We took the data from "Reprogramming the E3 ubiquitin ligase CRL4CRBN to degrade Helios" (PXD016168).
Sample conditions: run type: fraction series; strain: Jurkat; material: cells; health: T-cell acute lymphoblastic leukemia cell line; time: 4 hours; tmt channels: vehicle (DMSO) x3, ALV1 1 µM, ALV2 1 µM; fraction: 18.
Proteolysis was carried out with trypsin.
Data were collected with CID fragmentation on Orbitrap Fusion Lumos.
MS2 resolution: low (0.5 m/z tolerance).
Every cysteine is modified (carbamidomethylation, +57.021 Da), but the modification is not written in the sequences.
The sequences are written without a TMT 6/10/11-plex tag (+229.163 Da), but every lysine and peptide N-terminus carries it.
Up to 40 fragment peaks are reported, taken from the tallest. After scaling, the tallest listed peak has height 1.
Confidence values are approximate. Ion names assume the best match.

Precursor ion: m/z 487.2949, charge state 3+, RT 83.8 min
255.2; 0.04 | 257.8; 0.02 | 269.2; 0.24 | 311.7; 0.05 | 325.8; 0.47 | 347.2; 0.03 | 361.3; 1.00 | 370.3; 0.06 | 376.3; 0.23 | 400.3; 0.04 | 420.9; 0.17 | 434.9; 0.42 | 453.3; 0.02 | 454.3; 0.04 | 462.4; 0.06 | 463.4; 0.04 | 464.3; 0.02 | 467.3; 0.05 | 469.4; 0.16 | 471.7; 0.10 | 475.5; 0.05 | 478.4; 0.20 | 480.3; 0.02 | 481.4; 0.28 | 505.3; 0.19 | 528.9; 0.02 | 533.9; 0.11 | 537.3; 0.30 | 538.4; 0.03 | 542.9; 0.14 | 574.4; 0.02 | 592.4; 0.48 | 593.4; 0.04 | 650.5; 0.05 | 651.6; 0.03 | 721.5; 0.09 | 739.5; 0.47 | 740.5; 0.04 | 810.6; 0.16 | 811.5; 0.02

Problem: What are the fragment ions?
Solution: 376.3 y1 +K, 505.3 y2 +E, 592.4 y3 +S, 739.5 y4 +F, 370.3 y4²⁺, 810.6 y5 +A, 462.4 y6²⁺ +L, 400.3 b2 +GI, 537.3 b3 +H, 269.2 b3²⁺, 650.5 b4 +L, 325.8 b4²⁺, 721.5 b5 +A, 361.3 b5²⁺, 434.9 b6²⁺ +F, 478.4 b7²⁺ +S, 542.9 b8²⁺ +E, 574.4 y3-H2O, 469.4 b7-H2O²⁺, 533.9 b8-H2O²⁺, 481.4 prec-H2O³⁺, 538.4 b3+i, 593.4 y3+i, 651.6 b4+i, 740.5 y4+i, 811.5 y5+i

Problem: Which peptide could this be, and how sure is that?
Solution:
- GIHLAFSEK | 99%